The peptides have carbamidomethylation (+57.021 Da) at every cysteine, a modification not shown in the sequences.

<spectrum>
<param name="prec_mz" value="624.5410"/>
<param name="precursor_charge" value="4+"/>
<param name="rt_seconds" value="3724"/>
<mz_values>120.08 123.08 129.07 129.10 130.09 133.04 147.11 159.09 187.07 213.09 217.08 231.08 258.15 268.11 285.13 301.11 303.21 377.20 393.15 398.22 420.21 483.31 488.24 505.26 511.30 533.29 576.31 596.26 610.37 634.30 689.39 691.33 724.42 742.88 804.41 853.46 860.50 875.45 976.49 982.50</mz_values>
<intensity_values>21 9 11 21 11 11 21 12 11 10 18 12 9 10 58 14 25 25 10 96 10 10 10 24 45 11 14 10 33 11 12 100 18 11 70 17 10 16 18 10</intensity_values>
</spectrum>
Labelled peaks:
y1 +K: 147.11
y3 +TE: 377.20
y4 +Q: 505.26
y5 +E: 634.30
y6 +G: 691.33
y7 +I: 804.41
y8 +A: 875.45
y9 +T: 976.49
b2 +FH: 285.13
b3 +L: 398.22
b4 +I: 511.30
b5 +V: 610.37
b7 +NE: 853.46
b8 +E: 982.50
y1-H2O: 129.10
y1-NH3: 130.09
y2-H2O: 258.15
y4-NH3: 488.24
a4: 483.31
internal GE: 187.07
F immonium: 120.08
C(cam) immonium: 133.04
Peptide call: FHLIVNEECTEM(ox)TAIGEQTEK [99%]
Mods: oxidation on M12
Chemical formula: C105H167N27O39S2
Bond coverage: 14 of 20
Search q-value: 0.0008
Protein match: Major urinary protein 3 (Mup3, P04939)
Residues: 78-98
Taxon: Mus musculus
Observed mass: 2494.135 Da
Order not shown by the fragments: F1-H2, N6-E7, C9-M12, T19-E20

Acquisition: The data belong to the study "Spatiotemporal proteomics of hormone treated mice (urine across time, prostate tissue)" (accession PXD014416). Biological source: Mus musculus. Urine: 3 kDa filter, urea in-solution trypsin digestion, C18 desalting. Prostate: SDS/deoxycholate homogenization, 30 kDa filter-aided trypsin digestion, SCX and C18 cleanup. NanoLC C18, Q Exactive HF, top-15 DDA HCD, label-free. Experimental condition: material: urine; treatment: untreated (before hormone pellet); time: 0 weeks. For digestion, trypsin was used. Fragmentation | HCD.